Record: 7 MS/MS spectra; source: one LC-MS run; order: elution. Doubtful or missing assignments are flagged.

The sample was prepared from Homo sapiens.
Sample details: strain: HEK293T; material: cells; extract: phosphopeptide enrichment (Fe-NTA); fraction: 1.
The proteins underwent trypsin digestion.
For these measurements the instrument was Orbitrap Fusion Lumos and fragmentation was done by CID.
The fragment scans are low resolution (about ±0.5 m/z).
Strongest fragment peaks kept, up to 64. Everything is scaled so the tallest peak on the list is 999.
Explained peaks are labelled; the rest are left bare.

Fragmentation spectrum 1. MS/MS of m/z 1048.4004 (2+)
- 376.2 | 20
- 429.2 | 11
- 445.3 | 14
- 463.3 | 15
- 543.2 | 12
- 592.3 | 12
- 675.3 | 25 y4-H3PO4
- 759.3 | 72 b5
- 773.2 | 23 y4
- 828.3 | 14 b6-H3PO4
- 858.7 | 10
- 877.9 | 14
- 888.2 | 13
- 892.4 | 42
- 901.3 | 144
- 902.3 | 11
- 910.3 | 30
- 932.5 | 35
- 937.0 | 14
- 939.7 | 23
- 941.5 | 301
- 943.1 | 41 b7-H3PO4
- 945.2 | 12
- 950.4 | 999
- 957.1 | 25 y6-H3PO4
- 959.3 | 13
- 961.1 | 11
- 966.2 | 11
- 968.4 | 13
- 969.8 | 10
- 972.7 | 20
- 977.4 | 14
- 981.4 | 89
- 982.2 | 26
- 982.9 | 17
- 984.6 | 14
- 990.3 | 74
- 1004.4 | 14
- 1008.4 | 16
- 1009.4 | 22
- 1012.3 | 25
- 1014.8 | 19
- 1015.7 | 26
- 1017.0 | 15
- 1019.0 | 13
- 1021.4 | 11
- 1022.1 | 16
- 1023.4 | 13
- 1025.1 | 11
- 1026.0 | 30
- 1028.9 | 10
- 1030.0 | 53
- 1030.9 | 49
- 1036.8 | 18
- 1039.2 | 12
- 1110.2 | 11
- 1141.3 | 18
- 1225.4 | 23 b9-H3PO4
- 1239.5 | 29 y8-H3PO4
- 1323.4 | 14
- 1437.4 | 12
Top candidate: [+229.1629]-AQTNDS[+79.9663]DS[+79.9663]DT[+79.9663]ESK[+229.1629]
Confidence: 0.50
Other possibilities: [+229.1629]-AQTNDS[+79.9663]DS[+79.9663]DTES[+79.9663]K[+229.1629] (0.40)

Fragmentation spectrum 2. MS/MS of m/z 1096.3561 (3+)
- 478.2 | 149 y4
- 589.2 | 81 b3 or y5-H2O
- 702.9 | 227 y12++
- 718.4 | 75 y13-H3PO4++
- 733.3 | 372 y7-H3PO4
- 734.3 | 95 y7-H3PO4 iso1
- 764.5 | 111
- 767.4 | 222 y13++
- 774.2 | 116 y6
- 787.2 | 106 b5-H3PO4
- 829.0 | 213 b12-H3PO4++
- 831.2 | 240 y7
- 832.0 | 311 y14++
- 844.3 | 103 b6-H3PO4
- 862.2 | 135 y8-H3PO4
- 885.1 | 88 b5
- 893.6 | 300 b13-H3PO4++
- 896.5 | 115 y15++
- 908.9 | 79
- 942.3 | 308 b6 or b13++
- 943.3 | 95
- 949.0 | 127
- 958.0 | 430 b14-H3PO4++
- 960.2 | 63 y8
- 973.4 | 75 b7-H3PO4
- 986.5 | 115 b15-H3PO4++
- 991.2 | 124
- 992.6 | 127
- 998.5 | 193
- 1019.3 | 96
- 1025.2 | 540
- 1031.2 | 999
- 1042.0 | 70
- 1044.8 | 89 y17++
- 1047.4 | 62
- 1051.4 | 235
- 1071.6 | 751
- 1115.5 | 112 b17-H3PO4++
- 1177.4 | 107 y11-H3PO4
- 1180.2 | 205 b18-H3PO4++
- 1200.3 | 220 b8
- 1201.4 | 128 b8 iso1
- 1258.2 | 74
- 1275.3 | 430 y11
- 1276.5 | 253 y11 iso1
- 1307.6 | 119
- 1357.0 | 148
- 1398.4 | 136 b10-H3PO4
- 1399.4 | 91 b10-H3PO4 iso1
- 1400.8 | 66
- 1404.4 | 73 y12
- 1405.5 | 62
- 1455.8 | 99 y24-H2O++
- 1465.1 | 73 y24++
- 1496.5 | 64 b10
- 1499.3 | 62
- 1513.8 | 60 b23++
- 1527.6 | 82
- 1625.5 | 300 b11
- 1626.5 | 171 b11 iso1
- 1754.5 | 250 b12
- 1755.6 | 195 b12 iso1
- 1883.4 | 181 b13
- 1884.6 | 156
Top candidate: [+229.1629]-EDDS[+79.9663]EGEES[+79.9663]EEEEEGEEEGS[+79.9663]ESESR
Confidence: 0.85
Other possibilities: [+229.1629]-EDDS[+79.9663]EGEES[+79.9663]EEEEEGEEEGSES[+79.9663]ESR (0.05)

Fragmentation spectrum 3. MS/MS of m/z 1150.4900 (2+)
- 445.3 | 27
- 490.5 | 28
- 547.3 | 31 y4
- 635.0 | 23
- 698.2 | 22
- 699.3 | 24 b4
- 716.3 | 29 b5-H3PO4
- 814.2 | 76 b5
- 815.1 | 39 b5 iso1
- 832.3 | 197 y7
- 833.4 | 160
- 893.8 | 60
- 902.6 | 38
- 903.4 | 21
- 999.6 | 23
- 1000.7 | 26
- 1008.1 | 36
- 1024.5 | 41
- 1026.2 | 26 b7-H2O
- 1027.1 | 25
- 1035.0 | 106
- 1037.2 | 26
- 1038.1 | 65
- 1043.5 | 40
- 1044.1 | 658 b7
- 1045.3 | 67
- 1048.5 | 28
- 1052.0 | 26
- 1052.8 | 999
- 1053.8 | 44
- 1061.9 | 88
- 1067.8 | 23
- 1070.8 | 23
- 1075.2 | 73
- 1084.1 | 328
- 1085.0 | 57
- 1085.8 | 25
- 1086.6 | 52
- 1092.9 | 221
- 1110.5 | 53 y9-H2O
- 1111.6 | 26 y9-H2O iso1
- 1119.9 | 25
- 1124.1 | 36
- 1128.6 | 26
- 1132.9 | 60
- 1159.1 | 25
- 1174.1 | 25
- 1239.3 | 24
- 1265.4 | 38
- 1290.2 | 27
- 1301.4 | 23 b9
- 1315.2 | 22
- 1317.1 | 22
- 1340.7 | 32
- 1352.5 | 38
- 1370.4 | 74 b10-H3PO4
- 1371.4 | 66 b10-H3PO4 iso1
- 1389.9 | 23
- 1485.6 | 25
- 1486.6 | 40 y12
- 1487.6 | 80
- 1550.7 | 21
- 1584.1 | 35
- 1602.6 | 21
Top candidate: [+229.1629]-S[+79.9663]QSSDTEQQ[+0.9840]S[+79.9663]PTSGGGK[+229.1629]
Confidence: 0.25
Other possibilities: [+229.1629]-S[+79.9663]QSSDTEQ[+0.9840]QS[+79.9663]PTSGGGK[+229.1629] (0.10)

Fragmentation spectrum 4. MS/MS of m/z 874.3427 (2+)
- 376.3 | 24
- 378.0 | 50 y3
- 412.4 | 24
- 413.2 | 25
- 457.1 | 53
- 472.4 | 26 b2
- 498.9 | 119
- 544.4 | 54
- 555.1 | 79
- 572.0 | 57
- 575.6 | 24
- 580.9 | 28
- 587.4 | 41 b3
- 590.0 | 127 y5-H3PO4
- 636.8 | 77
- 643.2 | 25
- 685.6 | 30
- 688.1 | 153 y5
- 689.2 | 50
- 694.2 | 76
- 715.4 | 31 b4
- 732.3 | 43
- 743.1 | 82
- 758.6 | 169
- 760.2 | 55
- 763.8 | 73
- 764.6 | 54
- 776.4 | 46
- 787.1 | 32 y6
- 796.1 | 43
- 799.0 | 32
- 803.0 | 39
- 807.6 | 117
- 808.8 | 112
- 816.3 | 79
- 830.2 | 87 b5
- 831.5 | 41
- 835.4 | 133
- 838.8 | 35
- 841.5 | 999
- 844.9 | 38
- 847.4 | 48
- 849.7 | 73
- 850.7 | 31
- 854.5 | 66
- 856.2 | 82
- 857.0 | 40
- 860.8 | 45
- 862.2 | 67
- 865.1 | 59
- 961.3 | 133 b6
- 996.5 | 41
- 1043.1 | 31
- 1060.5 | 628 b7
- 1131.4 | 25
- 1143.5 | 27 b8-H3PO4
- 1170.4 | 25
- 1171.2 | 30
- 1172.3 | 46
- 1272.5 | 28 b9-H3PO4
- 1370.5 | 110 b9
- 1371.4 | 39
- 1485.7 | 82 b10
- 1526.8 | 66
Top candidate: [+229.1629]-ELDQDMVT[+79.9663]EDED
Confidence: 0.99

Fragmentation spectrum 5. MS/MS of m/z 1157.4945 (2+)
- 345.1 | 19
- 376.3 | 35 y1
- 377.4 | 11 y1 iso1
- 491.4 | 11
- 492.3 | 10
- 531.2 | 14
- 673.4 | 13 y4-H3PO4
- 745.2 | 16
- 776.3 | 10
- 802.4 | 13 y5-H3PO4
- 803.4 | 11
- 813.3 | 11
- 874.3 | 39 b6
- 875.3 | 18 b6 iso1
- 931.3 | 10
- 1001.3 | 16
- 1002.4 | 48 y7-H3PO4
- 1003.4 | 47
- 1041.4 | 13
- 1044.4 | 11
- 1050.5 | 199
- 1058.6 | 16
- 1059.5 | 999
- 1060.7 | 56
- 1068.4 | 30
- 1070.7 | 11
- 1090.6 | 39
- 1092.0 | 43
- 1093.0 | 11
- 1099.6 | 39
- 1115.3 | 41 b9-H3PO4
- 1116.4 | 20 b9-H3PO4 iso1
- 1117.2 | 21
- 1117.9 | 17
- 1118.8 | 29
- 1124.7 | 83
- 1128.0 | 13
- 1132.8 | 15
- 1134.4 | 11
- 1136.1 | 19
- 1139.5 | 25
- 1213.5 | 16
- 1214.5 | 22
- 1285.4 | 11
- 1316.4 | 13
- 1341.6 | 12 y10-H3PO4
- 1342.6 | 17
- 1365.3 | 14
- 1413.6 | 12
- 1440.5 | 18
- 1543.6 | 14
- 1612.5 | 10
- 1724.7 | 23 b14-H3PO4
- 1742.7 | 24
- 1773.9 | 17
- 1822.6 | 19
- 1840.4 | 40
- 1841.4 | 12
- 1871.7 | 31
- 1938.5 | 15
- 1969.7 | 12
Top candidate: [+229.1629]-DGETLEGS[+79.9663]DAEES[+79.9663]LDK[+229.1629] at M+1
Confidence: 0.90

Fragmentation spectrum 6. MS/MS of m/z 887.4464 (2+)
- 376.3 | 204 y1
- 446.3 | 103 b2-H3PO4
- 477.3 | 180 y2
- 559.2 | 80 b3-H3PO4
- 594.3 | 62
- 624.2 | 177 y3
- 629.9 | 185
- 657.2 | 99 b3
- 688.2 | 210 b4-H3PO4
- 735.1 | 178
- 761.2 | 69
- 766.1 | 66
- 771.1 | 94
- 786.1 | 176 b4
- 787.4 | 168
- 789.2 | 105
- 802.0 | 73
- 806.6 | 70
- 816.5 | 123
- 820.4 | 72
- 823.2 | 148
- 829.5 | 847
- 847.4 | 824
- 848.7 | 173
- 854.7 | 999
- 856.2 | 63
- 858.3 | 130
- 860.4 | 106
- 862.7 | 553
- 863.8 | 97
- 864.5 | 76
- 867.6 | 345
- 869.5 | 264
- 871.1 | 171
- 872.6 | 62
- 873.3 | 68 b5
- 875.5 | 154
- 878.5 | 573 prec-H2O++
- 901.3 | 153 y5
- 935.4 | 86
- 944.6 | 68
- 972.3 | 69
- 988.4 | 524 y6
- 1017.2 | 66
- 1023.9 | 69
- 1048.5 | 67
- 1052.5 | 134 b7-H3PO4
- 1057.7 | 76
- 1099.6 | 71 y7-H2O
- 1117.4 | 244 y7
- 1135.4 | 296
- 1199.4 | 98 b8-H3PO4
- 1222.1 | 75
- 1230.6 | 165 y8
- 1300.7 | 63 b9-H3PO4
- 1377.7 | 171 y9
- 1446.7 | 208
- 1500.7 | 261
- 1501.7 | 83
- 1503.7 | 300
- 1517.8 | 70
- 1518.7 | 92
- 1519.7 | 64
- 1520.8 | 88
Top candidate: [+229.1629]-S[+79.9663]FLESNYFTK[+229.1629]
Confidence: 0.99

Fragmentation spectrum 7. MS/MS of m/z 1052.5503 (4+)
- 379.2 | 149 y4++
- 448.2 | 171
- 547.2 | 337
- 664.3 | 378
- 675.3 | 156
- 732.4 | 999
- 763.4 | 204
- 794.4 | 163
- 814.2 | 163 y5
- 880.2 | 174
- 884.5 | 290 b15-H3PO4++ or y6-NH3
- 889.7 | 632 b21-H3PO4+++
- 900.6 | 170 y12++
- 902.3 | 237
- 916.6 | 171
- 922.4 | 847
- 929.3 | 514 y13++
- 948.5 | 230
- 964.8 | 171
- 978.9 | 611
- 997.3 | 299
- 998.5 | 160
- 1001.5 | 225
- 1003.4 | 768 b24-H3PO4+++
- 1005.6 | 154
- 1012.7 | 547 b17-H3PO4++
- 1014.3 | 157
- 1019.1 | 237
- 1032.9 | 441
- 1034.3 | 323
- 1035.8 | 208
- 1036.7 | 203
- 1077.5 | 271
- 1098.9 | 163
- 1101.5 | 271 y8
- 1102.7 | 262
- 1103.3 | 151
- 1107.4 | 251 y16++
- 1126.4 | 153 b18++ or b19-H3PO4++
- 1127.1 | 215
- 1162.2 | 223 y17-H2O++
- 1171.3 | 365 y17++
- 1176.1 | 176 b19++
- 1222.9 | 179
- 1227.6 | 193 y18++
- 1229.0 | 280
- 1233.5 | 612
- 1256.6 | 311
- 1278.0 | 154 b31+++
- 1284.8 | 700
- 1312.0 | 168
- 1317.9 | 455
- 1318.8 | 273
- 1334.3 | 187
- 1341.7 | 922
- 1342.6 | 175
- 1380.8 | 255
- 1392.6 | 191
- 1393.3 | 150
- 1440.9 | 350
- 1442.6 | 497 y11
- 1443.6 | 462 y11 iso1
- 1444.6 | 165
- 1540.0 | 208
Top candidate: [+229.1629]-LSGSARPQELVGT[+79.9663]FIQQEVGK[+229.1629]PEDEASGSFFK[+229.1629] at M+1
Confidence: 0.45
Other possibilities: [+229.1629]-LS[+79.9663]GSARPQELVGTFIQQEVGK[+229.1629]PEDEASGSFFK[+229.1629] at M+1 (0.15); [+229.1629]-LSGS[+79.9663]ARPQELVGTFIQQEVGK[+229.1629]PEDEASGSFFK[+229.1629] at M+1 (0.15)